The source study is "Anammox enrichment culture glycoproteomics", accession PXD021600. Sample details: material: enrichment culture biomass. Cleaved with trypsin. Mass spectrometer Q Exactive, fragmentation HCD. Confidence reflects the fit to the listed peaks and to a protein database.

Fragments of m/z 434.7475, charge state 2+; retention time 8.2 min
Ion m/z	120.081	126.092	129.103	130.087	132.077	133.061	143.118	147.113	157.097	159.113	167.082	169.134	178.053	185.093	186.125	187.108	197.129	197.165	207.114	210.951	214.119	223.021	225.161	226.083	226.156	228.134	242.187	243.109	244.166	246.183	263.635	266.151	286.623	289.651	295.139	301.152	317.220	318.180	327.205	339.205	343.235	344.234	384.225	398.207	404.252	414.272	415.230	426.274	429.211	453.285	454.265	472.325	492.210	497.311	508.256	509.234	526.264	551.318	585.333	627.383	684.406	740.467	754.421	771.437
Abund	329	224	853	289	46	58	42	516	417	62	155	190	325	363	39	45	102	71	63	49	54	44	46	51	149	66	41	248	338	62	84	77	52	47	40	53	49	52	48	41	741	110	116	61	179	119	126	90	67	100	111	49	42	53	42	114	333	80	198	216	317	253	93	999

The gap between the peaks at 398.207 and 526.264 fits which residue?
Gap: 128.057 | Match: glutamine (Q) | Residue mass: 128.059

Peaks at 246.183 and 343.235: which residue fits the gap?
Between the peaks lies a gap of 97.052, matching proline (P), for which the residue mass is 97.053.

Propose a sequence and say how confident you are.
PSVNQPVK
Certainty: confident, 99%
Runners-up: none in contention

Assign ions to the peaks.
147.11: y1, 246.18: y2, 343.24: y3, 585.33: y5, 684.41: y6, 771.44: y7, 185.09: b2, 398.21: b4, 526.26: b5, 129.10: y1-18, 130.09: y1-17, 453.29: y4-18, 454.27: y4-17, 167.08: b2-18, 266.15: b3-18, 508.26: b5-18, 509.23: b5-17, 157.10: a2, 159.11: internal SV-28, 169.13: internal PV-28, 186.13: internal VN-28, 187.11: internal SV, 197.13: internal PV, 214.12: internal VN, 243.11: internal NQ, 301.15: internal SVN, 429.21: internal SVNQ